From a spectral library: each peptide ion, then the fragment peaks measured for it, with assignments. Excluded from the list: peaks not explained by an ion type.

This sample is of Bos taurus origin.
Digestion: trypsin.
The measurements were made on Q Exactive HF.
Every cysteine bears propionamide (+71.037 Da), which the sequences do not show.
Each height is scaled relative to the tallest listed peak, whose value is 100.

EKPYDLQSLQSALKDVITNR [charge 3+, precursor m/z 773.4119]
```text
169.098:13 (b3-H2O²⁺)
175.119:15 (y1)
240.134:63 (b2-H2O)
258.145:6 (b2)
357.178:7 (internal-DLQ)
376.150:14 (internal-PYD)
390.210:9 (y3)
503.287:6 (y4)
602.357:15 (y5)
687.703:55 (y18³⁺)
717.389:22 (y6)
722.909:9 (y13²⁺)
730.406:9 (y19³⁺)
767.413:25 (precursor-H2O³⁺)
778.431:9 (y14-NH3²⁺)
786.946:12 (y14²⁺)
801.444:9 (b14²⁺)
843.473:16 (y15²⁺)
845.479:13 (y7)
900.993:28 (y16²⁺)
982.516:17 (y17²⁺)
1022.537:12 (y18-NH3²⁺)
1031.051:100 (y18²⁺)
1116.622:8 (y10)
1244.678:10 (y11)
```
Confidence in the match: very likely

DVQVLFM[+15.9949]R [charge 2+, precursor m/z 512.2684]
```text
72.081:38 (imm V)
84.045:14 (imm Q-NH3)
86.097:98 (imm L/I)
101.071:38 (imm Q)
120.081:25 (imm F)
175.119:21 (y1)
187.107:100 (a2)
215.102:33 (b2)
343.161:24 (b3)
405.224:16 (y6²⁺)
469.221:19 (y3)
518.306:23 (y4-CH4SO)
582.305:26 (y4)
617.373:26 (y5-CH4SO)
681.372:20 (y5)
745.430:14 (y6-CH4SO)
```
Confidence in the match: near certain

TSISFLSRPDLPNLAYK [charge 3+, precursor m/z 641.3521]
```text
136.076:28 (imm Y)
147.113:26 (y1)
161.092:36 (a2)
171.076:10 (b2-H2O)
173.129:21 (internal-SI-CO)
189.087:37 (b2)
201.124:22 (internal-SI)
212.102:8 (internal-PN)
235.107:9 (internal-SF)
284.159:24 (b3-H2O)
310.176:32 (y2)
371.193:8 (b4-H2O)
381.214:13 (y3)
637.348:15 (y11²⁺)
693.885:31 (y12²⁺)
705.399:12 (y6)
767.424:40 (y13²⁺)
810.938:100 (y14²⁺)
818.476:13 (y7)
867.479:47 (y15²⁺)
910.988:13 (y16²⁺)
916.479:13 (y8-NH3)
1030.547:13 (y9)
```
Confidence in the match: near certain

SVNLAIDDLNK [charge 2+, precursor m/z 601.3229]
```text
84.081:18 (imm K-NH3)
86.097:100 (imm L/I)
87.056:14 (imm N)
129.102:24 (y1-H2O)
147.113:11 (y1)
159.113:40 (a2)
187.109:21 (b2)
261.157:12 (y2)
299.172:11 (internal-NLA)
301.153:22 (b3)
343.158:6 (internal-DLN)
489.263:8 (y4)
604.293:9 (y5)
717.371:17 (y6)
788.417:27 (y7)
1015.534:8 (y9)
```
Confidence in the match: near certain

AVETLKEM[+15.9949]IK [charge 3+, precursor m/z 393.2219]
```text
84.045:13 (imm E-H2O)
84.081:29 (imm K-NH3)
86.097:71 (imm L/I)
102.055:9 (imm E)
129.102:59 (y1-H2O)
130.087:28 (y1-NH3)
143.118:100 (a2)
147.113:86 (y1)
171.113:15 (b2)
201.125:11 (internal-VE-CO)
229.118:8 (internal-VE)
260.197:11 (y2)
407.229:9 (y3)
439.753:8 (y7²⁺)
472.274:12 (y4-CH4SO)
495.267:27 (y8-H2O²⁺)
504.273:19 (y8²⁺)
536.273:8 (y4)
553.810:10 (y9²⁺)
664.372:12 (y5)
```
Confidence in the match: near certain

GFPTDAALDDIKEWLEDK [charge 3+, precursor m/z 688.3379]
```text
147.113:30 (y1)
159.091:8 (imm W)
177.103:100 (a2)
205.098:13 (b2)
244.132:7 (y2-H2O)
258.110:16 (internal-DAA)
262.140:39 (y2)
288.121:11 (internal-TDA)
296.124:10 (internal-PTD-H2O)
314.136:35 (internal-PTD)
359.156:8 (internal-TDAA)
373.173:7 (y3-H2O)
385.172:19 (internal-PTDA)
391.187:13 (y3)
456.209:21 (internal-PTDAA)
474.248:13 (y7²⁺)
504.271:16 (y4)
530.791:21 (y8²⁺)
569.292:8 (internal-PTDAAL)
588.305:7 (y9²⁺)
620.307:51 (y16³⁺)
690.346:17 (y5)
737.875:10 (y12²⁺)
745.396:10 (a8)
773.396:18 (b8)
819.392:34 (y6)
830.911:41 (y14²⁺)
872.421:7 (y15-H2O²⁺)
872.925:11 (y15-NH3²⁺)
881.432:58 (y15²⁺)
929.957:35 (y16²⁺)
947.491:27 (y7)
1060.564:10 (y8)
1290.620:23 (y10)
1403.717:15 (y11)
1474.761:9 (y12)
```
Confidence in the match: near certain